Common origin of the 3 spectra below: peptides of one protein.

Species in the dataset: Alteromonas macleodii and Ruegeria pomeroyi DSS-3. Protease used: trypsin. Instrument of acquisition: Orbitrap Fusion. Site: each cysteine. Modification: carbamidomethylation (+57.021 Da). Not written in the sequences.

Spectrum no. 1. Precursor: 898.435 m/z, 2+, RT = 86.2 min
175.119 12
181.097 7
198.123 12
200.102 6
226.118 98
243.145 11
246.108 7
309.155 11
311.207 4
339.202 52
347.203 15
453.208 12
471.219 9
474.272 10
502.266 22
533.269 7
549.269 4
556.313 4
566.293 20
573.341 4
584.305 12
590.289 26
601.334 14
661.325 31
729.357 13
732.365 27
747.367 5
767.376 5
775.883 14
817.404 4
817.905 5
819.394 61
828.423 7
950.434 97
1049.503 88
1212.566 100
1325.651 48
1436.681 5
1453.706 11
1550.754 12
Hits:
1. SGTPQLYVMSAAGGEATR - 99%
Fragment annotation:
y1	175.119
PQ-28 internal	198.123
AAG internal	200.102
PQ internal	226.118
b3	246.108
PQL internal	339.202
y3	347.203
b5-18	453.208
b5	471.219
PQLY internal	502.266
y5	533.269
b6-18	566.293
b6	584.305
y6	590.289
PQLYV internal	601.334
y7	661.325
b7-18	729.357
y8	732.365
b7	747.367
y15-17^2	767.376
y15^2	775.883
y16-18^2	817.404
y16-18^2 M+1	817.905
y9	819.394
b8-18	828.423
y10	950.434
y11	1049.503
y12	1212.566
y13	1325.651
y14-17	1436.681
y14	1453.706
y15	1550.754

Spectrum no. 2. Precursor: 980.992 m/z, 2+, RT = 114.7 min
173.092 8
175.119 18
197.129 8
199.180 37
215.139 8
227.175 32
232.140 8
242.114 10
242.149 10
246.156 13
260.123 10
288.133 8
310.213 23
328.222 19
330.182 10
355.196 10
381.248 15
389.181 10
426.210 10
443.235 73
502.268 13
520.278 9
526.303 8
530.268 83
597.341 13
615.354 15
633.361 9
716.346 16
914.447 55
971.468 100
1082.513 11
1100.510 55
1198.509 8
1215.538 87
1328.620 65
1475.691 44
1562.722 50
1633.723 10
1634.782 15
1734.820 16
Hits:
1. LLTASFLDEGPTWSPNGR - 99%
Fragment annotation:
TA internal	173.092
y1	175.119
LT-18 internal	197.129
a2	199.180
LT internal	215.139
b2	227.175
y2	232.140
TAS-18 internal	242.114
TAS internal	260.123
TW internal	288.133
b3-18	310.213
b3	328.222
b4-18	381.248
y4-17	426.210
y4	443.235
y5	530.268
b6-18	615.354
b6	633.361
y6	716.346
y8	914.447
y9	971.468
y10	1100.510
y11-17	1198.509
y11	1215.538
y12	1328.620
y13	1475.691
y14	1562.722
y16	1734.820

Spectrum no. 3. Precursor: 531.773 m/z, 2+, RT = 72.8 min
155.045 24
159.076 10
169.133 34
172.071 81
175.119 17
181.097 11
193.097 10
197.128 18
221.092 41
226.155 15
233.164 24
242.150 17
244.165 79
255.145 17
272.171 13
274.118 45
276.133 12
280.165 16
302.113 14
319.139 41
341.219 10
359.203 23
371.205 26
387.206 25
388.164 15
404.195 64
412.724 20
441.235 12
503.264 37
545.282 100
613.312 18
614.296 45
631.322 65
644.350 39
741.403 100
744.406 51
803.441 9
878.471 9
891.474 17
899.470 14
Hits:
1. YGTPVWSPR - 99%
Fragment annotation:
y1	175.119
a2	193.097
b2	221.092
y2-17	255.145
y2	272.171
y3	359.203
y6^2	371.205
y7-18^2	412.724
y8-18^2	441.235
y4	545.282
y5	644.350
y6	741.403
y8	899.470
Probable co-eluting peptide: GNFLQVCPK/2 at m/z 531.77, with b2 172.071, y2 244.165, b3 319.139, y3 404.195, y4 503.264, y5 631.322, y6 744.406, y7 891.474

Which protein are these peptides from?
Tol-Pal system protein TolB (tolB, Q5LNU4, Ruegeria pomeroyi).

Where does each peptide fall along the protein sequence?
SGTPQLYVMSAAGGEATR (315-332), YGTPVWSPR (340-348), LLTASFLDEGPTWSPNGR (376-393).

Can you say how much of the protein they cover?
45 out of 439 residues (10%).